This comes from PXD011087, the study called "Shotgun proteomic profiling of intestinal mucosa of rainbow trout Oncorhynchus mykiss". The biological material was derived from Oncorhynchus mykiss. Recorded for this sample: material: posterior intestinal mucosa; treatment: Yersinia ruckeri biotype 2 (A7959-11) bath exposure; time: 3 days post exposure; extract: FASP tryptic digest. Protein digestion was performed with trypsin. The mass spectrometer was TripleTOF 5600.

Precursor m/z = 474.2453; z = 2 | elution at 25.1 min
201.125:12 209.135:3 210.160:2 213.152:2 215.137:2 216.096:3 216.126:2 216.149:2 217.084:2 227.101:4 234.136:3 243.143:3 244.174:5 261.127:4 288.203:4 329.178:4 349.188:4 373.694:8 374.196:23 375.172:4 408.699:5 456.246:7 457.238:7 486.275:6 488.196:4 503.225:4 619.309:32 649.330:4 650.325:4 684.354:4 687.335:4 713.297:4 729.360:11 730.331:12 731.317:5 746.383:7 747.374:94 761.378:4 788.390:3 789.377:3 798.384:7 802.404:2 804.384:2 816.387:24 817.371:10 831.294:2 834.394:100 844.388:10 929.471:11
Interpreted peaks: y_5 (619.309) | y_6 +Q (747.374) | y_7 +S (834.394) | b_2 +LS (201.125) | b_3 +Q (329.178) | b_6 +SRD (687.335) | b_7 +E (816.387) | b_7^2 (408.699) | y_6-H2O (729.360) | y_6-NH3 (730.331) | y_7-NH3 (817.371) | b_7-H2O (798.384) | a_7 (788.390)
Candidates:
* LSQSRDEL [very strong]
Modifications: none | Chemical formula: C38H66N12O16 | Mass error: +4.3 ppm | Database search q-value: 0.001